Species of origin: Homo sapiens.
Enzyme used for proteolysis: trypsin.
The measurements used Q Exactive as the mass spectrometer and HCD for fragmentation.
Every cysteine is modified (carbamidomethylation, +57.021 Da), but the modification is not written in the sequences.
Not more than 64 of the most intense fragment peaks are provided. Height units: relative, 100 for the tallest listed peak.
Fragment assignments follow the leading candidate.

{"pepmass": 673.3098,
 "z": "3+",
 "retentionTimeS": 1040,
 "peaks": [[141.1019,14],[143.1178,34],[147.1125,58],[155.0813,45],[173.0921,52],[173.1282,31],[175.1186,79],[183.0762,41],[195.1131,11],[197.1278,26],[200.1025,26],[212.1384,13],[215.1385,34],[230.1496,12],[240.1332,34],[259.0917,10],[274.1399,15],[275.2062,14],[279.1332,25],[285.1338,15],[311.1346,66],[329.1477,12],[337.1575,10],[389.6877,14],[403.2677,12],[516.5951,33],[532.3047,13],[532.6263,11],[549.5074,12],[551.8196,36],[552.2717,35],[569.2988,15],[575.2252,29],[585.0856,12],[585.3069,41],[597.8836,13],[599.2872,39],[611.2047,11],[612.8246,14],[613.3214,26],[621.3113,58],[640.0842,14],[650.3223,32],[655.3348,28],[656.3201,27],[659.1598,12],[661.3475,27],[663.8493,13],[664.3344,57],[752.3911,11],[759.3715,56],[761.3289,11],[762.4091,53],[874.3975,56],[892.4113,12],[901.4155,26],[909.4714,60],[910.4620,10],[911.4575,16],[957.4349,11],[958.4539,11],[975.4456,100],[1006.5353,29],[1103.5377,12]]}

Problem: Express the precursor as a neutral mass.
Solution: Multiplying (m/z − 1.00728) by 3 gives a neutral mass of 2016.908 Da.

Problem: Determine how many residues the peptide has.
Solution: It has 17 residues.

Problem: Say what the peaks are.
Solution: y1 147.1125 | a2 173.0921 | b2-H2O 183.0762 | y2 275.2062 | b3-H2O 311.1346 | b3 329.1477 | y3 403.2677 | y4 532.3047 | y5 661.3475 | b7-H2O 761.3289 | y6 762.4091 | y7 909.4714

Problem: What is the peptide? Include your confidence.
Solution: EAQAQHNNSEFTEEQKK - 99%
Looks chimeric with: ELKTDSSPNQAR, charge 2, m/z 673.34; its peaks: y1 175.1186 | y5 585.3069 | y7 759.3715 | y8 874.3975 | y9 975.4456 | y10 1103.5377